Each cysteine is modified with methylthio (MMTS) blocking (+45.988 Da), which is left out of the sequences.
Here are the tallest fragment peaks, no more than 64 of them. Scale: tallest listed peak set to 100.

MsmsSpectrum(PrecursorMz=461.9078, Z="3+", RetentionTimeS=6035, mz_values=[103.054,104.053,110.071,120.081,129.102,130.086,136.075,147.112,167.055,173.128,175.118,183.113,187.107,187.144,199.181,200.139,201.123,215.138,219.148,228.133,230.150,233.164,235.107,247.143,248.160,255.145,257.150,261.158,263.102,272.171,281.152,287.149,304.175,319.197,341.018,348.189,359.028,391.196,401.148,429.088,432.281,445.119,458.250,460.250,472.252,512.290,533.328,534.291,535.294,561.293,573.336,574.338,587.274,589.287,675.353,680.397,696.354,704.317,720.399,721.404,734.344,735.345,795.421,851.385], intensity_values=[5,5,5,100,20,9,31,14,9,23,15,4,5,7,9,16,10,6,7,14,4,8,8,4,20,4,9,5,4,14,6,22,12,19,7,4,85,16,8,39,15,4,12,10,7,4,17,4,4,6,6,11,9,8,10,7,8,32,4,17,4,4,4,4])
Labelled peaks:
mz,ion
104.053,imm M
120.081,imm F
129.102,y1-H2O
130.086,y1-NH3
147.112,y1
230.150,y2-H2O
248.160,y2
287.149,b2-NH3
304.175,b2
319.197,y3
401.148,int. PGMD
432.281,y4
458.250,b4
533.328,y5
561.293,a5
589.287,b5
680.397,y6
704.317,b6
795.421,y7
851.385,b7
Peptide candidates:
1. FRPGMDFTLATK (almost certain, 99%)
Modifications: none; Mass error: -0.1 ppm; Backbone bonds with an ion: 9 of 11; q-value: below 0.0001; From protein: Prolyl 3,4-dihydroxylase TPA1 (TPA1, P40032); Residues whose order the peaks leave open: F1-R2, P3-G4

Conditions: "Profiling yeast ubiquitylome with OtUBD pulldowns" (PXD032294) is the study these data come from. organism=Saccharomyces cerevisiae. Conditions of this sample: material: whole cell lysate, affinity pulldown eluate; medium: YPD; time: mid-exponential phase. The protein sample was treated with trypsin for digestion. Recorded on Q Exactive.